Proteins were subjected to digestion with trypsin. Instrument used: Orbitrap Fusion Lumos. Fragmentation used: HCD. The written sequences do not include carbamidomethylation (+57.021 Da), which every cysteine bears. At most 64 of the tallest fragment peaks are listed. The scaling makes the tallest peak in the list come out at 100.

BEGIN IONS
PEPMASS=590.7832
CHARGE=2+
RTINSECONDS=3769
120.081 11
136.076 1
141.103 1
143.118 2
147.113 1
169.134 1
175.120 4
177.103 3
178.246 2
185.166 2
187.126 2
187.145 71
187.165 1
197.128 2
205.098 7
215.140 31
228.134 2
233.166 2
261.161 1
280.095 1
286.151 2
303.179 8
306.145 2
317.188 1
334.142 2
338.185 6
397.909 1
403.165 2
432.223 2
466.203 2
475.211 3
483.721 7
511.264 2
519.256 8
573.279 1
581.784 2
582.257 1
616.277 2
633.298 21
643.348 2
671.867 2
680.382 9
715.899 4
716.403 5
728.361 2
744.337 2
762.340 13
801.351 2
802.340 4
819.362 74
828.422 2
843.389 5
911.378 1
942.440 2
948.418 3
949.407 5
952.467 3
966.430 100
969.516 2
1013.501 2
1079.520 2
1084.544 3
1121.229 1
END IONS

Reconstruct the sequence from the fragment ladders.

For precursor m/z 590.7832 and charge 2+: neutral mass 1179.552 Da.

y series, read from the C-terminus, beginning at water plus a proton (19.018):
y1 175.120: +156.102 = R
y2 303.179: +128.059 = Q
y3 432.223: +129.044 = E
y4 519.256: +87.033 = S
y5 633.298: +114.042 = N
y6 762.340: +129.042 = E
y7 819.362: +57.022 = G
y8 966.430: +147.068 = F
y9 1079.520: +113.090 = L/I
From the last y ion to the whole peptide (MH+): 101.04 = T

matched_peptide = TLFGENSEQR; calculated_mass = 1179.552 Da. Telling L from I takes more than these masses.

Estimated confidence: 99%
Fragment assignments: imm F 120.081; y1 175.120; internal FG-CO 177.103; a2 187.145; b2-H2O 197.128; internal FG 205.098; b2 215.140; internal LF-CO 233.166; internal LF 261.161; y2-NH3 286.151; y2 303.179; internal FGE 334.142; y3 432.223; y8-NH3++ 475.211; y8++ 483.721; y4 519.256; parent-H2O++ 581.784; y5-NH3 616.277; y5 633.298; y6-H2O 744.337; y6 762.340; y7-H2O 801.351; y7-NH3 802.340; y7 819.362; y8-H2O 948.418; y8-NH3 949.407; y8 966.430; y9 1079.520